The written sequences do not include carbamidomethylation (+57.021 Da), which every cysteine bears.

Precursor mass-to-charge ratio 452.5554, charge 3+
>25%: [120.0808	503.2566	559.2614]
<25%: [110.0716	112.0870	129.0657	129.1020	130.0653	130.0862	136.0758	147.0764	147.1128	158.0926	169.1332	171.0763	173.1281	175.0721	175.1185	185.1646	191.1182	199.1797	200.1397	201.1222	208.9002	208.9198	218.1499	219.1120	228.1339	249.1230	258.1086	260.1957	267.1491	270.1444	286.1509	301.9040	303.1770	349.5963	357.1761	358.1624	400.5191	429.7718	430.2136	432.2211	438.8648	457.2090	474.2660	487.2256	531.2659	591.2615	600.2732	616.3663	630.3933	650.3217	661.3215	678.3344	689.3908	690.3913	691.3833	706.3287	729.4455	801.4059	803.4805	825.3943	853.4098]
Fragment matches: 112.0870 [immonium R-NH3] | 120.0808 [immonium F] | 158.0926 [y(1)-NH3] | 175.1185 [y(1)] | 191.1182 [FA-CO internal] | 219.1120 [FA internal] | 258.1086 [EQ internal] | 286.1509 [y(2)-NH3] | 303.1770 [y(2)] | 400.5191 [y(9)^3] | 430.2136 [b(3)] | 432.2211 [y(3)] | 503.2566 [y(4)] | 531.2659 [a(4)] | 559.2614 [b(4)] | 591.2615 [b(9)^2] | 600.2732 [y(9)^2] | 650.3217 [y(5)] | 678.3344 [a(5)] | 706.3287 [b(5)] | 853.4098 [b(6)]
Leading candidate: RWSEFFAEQR, near certain
Mods: none; Calculated monoisotopic mass: 1354.6418 Da; Matched intensity: 66%; Observed mass: 1354.644 Da

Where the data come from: Proteins were digested with trypsin. Acquisition details: instrument Q Exactive, fragmentation HCD.